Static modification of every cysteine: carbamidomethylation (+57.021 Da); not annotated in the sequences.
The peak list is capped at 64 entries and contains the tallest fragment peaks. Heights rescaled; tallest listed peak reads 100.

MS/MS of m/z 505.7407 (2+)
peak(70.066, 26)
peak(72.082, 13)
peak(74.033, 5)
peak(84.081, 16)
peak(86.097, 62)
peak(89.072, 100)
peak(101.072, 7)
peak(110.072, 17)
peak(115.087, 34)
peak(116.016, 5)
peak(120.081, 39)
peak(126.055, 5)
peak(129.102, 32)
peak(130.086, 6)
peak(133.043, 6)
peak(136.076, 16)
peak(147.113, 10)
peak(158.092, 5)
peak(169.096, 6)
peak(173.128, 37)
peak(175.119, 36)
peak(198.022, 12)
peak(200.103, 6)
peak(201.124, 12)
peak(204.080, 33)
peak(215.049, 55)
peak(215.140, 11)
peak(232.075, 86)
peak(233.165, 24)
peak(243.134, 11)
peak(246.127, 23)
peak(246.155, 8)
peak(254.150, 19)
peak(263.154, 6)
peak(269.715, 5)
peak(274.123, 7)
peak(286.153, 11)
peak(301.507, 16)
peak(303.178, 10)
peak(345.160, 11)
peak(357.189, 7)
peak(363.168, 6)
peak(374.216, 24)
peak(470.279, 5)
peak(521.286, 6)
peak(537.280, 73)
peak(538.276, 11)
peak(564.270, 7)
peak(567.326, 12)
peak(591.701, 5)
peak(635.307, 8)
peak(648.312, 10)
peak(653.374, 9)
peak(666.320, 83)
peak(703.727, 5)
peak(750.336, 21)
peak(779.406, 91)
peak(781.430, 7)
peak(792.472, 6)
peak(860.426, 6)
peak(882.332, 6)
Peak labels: 86.097 L/I immonium | 101.072 Q immonium | 133.043 C(cam) immonium | 136.076 Y immonium | 158.092 y1-NH3 | 175.119 y1 | 200.103 int(AQ) | 204.080 a2 | 215.140 int(LE-CO) | 232.075 b2 | 243.134 int(LE) | 246.127 int(CL-CO) | 274.123 int(CL) | 286.153 y2-NH3 | 303.178 y2 | 345.160 b3 | 357.189 y3-NH3 | 363.168 int(YAQ) | 374.216 y3 | 537.280 y4 | 648.312 y5-H2O | 666.320 y5 | 779.406 y6
Best match: ACLEYAQR
Probability: 0.99
Alternatives: none found
Precursor error: +1.7 ppm; Matched intensity: 50%; Backbone bonds with an ion: 6 of 7; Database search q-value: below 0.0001; Source protein: Isoprenyl transferase (OGH68_11390, A0ABY6I7S5); Organism: Streptomyces peucetius; Precursor neutral mass: 1009.467 Da; Order not fixed by the main ion series: A1-C2

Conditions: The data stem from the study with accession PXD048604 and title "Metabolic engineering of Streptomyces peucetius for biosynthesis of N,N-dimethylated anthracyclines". Sample origin: Streptomyces peucetius subsp. caesius. The protease here was trypsin. Run on Q Exactive HF, fragmented with HCD.